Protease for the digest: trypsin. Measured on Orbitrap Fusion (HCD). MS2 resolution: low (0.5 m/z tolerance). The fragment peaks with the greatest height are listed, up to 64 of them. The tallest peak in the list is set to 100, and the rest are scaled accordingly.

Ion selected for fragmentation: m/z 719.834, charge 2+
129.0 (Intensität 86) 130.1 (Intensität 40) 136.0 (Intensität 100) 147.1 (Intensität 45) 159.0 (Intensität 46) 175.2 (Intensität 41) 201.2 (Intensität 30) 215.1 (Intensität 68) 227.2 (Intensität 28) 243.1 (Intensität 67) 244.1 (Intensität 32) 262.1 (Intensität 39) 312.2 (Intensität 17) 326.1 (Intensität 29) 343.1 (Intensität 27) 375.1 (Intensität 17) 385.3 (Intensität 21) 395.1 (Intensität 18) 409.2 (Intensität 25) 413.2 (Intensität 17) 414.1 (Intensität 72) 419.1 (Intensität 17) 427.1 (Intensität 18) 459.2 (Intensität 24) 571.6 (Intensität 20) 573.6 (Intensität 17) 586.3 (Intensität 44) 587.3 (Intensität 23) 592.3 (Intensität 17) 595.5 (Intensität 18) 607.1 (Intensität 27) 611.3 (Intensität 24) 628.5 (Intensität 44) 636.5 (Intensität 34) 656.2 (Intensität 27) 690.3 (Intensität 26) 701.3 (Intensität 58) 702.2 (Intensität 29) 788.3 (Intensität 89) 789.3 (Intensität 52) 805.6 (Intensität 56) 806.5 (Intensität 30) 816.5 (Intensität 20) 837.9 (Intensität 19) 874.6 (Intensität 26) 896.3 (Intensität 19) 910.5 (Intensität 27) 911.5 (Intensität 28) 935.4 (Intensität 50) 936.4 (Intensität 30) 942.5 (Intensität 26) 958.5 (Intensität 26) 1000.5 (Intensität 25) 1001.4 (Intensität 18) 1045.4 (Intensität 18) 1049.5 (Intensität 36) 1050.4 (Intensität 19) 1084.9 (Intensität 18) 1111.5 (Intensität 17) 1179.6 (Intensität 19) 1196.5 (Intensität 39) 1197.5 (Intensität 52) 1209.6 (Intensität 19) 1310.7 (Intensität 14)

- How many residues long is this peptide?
  13 residues in total.

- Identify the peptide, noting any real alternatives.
  LEFNFSDGDAPAR, high

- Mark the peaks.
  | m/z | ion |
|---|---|
| 788.3 | y_8 |
| 414.1 | y_4 |
| 215.1 | a_2 |
| 243.1 | b_2 |
| 701.3 | y_7 |
| 789.3 | y_8 isotope |
| 935.4 | y_9 |
| 586.3 | y_6 |
| 175.2 | y_1 |
| 1196.5 | y_11 |
| 1049.5 | y_10 |
| 936.4 | y_9 isotope |
| 702.2 | y_7 isotope |
| 910.5 | b_8 |
| 343.1 | y_3 |
| 1050.4 | y_10 isotope |

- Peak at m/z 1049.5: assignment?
  m/z 1049.5 is due to y_10, that is, the last 10 residues (NFSDGDAPAR), charge 1+.

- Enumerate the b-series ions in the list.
  b2 and b8.

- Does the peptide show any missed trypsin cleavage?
  No missed cleavages.